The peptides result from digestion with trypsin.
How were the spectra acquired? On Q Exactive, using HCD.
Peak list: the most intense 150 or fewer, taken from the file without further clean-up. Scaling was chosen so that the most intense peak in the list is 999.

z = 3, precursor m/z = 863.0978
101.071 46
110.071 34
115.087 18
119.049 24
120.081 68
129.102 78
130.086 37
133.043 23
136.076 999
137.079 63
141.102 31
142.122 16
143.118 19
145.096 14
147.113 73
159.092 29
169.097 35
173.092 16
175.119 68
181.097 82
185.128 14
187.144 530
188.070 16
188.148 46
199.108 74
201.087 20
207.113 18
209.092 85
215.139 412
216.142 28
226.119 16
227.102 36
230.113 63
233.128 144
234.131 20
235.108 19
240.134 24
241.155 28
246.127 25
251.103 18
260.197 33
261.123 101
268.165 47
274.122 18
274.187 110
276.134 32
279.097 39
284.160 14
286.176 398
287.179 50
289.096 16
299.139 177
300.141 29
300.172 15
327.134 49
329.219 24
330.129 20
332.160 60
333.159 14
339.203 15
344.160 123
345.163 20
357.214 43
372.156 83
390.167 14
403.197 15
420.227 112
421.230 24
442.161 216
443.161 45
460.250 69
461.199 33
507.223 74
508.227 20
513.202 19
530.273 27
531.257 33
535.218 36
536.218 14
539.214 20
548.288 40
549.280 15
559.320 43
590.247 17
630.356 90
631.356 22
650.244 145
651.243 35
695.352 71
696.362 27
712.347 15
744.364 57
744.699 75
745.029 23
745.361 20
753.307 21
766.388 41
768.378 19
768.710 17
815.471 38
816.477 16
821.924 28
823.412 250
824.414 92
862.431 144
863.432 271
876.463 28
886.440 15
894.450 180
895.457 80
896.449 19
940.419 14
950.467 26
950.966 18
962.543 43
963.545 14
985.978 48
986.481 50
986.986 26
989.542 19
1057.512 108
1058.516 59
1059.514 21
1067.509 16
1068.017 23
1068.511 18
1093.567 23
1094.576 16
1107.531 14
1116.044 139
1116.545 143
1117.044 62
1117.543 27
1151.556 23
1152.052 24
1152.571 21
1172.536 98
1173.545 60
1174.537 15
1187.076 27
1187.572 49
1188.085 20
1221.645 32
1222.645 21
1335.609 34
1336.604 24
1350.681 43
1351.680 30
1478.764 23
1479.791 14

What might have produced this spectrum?
#1 TLAAPYAEEYKEQMFK(cam)AVGEVR: very likely, 90%

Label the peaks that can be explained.
Imm-Q at 101.071, Imm-F at 120.081, Imm-Y at 136.076, Imm-Y iso1 at 137.079, int(AP-CO) at 141.102, int(AP) at 169.097, int(AE-CO) at 173.092, y_1 at 175.119, int(LA) at 185.128, a_2 at 187.144, a_2 iso1 at 188.148, int(AE) at 201.087, int(YA-CO) at 207.113, b_2 at 215.139, b_2 iso1 at 216.142, int(PY-CO) at 233.128, int(PY-CO) iso1 at 234.131, int(YA) at 235.108, int(AAP) at 240.134, int(PY) at 261.123, b_3-H2O at 268.165, y_2 at 274.187, b_3 at 286.176, b_3 iso1 at 287.179, a_4 at 329.219, int(AEE) at 330.129, int(APY) at 332.160, b_4-H2O at 339.203, b_4 at 357.214, int(AAPY) at 403.197, y_4 at 460.250, int(PYAE) at 461.199, int(EQMF) at 536.218, y_5 at 559.320, int(PYAEE) at 590.247, y_6 at 630.356, y_6 iso1 at 631.356, int(PYAEEY) at 753.307, y_7 at 815.471, y_7 iso1 at 816.477, y_15^2 at 950.467, y_15^2 iso1 at 950.966, y_8 at 962.543, y_8 iso1 at 963.545, y_16^2 at 985.978, y_16^2 iso1 at 986.481, y_16^2 iso2 at 986.986, y_17^2 at 1067.509, y_17^2 iso1 at 1068.017, y_17^2 iso2 at 1068.511, y_9 at 1093.567, y_9 iso1 at 1094.576, y_18-NH3^2 at 1107.531, y_18^2 at 1116.044, y_18^2 iso1 at 1116.545, y_18^2 iso2 at 1117.044, y_18^2 iso3 at 1117.543, y_19^2 at 1151.556, y_19^2 iso1 at 1152.052, y_20^2 at 1187.076, y_20^2 iso1 at 1187.572, y_10 at 1221.645, y_10 iso1 at 1222.645, y_11 at 1350.681, y_11 iso1 at 1351.680, y_12 at 1478.764

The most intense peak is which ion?
Ion Imm-Y is the peak at m/z 136.076: the immonium ion of tyrosine.

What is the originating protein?
Apolipoprotein A-I (apoa1, P27007), residues 202 to 223 (other genes whose proteins hold it: 2).

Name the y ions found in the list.
y1, y2, y4, y5, y6, y7, y8, y9, y10, y11, y12, y15, y16, y17, y18, y19 and y20.